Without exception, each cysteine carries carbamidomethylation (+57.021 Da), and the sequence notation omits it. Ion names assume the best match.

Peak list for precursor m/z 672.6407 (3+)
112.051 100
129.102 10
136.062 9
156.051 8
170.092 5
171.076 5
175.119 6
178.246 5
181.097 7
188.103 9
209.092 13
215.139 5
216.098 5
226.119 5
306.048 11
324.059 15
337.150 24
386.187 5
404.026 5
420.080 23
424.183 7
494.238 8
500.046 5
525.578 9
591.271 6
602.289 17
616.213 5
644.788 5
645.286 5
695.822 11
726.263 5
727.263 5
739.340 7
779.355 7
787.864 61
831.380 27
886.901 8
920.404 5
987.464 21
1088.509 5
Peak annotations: {"y14++": 787.864, "y15++": 831.380, "b3-H2O": 337.150, "y8": 987.464, "y5": 602.289, "b2-H2O": 209.092, "y12++": 695.822, "internal-QS-CO": 188.103, "y8++": 494.238, "y16-NH3++": 886.901, "y13++": 739.340, "y14-NH3++": 779.355, "b4-H2O": 424.183, "y1": 175.119, "internal-QS": 216.098, "internal-PQ": 226.119, "y9": 1088.509, "internal-PCK": 386.187}
Peptide: EPQSPSSQSTPCKPTNDR (fairly confident, 90%)
Molecular formula: C80H130N26O33S
Monoisotopic mass: 2014.9014 Da
Error: -0.6 ppm
From protein: ATPase family gene 2 protein homolog A (Afg2a, Q3UMC0)
Precursor neutral mass: 2014.900 Da
Residues whose order the peaks leave open: E1-Q3, S7-S9, P11-K13, P14-D17

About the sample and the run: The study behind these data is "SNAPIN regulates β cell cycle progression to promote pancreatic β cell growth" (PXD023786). The sample was taken from Mus musculus. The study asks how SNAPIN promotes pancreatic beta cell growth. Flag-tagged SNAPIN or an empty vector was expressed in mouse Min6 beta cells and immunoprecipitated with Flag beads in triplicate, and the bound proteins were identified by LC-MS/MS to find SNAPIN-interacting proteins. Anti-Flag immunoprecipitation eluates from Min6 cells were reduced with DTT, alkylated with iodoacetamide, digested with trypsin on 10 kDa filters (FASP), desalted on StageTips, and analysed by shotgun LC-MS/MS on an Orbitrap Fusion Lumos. The sample: strain: Min6; material: pancreatic beta cell line cells; treatment: anti-Flag pull-down; extract: Flag immunoprecipitation eluate. Cleaved with trypsin. Spectra were acquired by HCD fragmentation; the instrument was Orbitrap Fusion Lumos.